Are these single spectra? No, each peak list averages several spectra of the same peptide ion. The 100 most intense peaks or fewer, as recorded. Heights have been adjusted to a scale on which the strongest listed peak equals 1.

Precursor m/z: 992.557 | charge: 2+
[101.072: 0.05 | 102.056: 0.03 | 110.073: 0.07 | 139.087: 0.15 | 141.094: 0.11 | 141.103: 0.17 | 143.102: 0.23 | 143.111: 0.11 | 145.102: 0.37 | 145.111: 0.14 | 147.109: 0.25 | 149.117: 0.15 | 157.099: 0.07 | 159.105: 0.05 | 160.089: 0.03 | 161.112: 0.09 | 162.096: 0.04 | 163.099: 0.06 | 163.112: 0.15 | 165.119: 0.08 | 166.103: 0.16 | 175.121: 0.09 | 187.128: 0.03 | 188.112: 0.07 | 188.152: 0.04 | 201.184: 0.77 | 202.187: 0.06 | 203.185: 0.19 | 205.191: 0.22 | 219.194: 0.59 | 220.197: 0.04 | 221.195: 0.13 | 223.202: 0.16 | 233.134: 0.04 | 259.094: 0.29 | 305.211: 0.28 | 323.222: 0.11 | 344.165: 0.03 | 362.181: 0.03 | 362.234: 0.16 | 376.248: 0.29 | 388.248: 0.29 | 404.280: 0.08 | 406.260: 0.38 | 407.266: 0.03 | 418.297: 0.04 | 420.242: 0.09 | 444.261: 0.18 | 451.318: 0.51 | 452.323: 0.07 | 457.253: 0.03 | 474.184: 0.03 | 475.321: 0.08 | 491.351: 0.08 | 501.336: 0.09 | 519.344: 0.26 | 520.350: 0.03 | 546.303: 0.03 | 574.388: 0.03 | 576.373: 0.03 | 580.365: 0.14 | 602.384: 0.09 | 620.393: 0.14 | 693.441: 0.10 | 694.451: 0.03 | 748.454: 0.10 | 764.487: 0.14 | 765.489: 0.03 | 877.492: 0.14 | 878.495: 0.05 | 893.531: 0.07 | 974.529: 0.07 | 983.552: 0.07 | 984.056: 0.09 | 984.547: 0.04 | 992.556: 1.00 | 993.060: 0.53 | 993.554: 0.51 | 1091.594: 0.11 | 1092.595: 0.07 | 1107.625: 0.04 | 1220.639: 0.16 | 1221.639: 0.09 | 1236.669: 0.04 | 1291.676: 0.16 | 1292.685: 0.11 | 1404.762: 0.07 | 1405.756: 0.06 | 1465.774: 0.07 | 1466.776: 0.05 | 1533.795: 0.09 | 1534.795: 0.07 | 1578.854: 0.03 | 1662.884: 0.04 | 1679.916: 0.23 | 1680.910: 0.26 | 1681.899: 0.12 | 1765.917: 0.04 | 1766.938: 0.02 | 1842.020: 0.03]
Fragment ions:
451.318  y1 +K[iTRAQ8plex]
580.365  y2 +E
693.441  y3 +L
764.487  y4 +A
893.531  y5 +E
1107.625  y7 +DV
1236.669  y8 +E
1465.774  y10 +TQ
1578.854  y11 +L
406.260  b1 +[iTRAQ8plex]-T
519.344  b2 +L
620.393  b3 +T
748.454  b4 +Q
877.492  b5 +E
1091.594  b7 +DV
1220.639  b8 +E
1291.676  b9 +A
1404.762  b10 +L
1533.795  b11 +E
501.336  b2-18
602.384  b3-18
491.351  a2
983.552  prec-18(2+)
992.556  prec(2+)
474.184  TQED internal
101.072  imm Q
102.056  imm E
305.211  tag ion
407.266  b1 iso1
452.323  y1 iso1
520.350  b2 iso1
694.451  y3 iso1
765.489  y4 iso1
878.495  b5 iso1
984.056  prec-18(2+) iso1
984.547  prec-18(2+) iso2
993.060  prec(2+) iso1
993.554  prec(2+) iso2
1092.595  b7 iso1
1221.639  b8 iso1
1292.685  b9 iso1
1405.756  b10 iso1
1466.776  y10 iso1
1534.795  b11 iso1
Ranking:
1. [iTRAQ8plex]-TLTQEDVEALEK[iTRAQ8plex] | 0.99
Molecular formula: C72[13C]14H146N20[15N]2O30; Share of listed intensity explained: 46%; Backbone bonds with an ion: 10 of 11

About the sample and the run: The sample derives from Escherichia coli. Method used for fragmentation: HCD.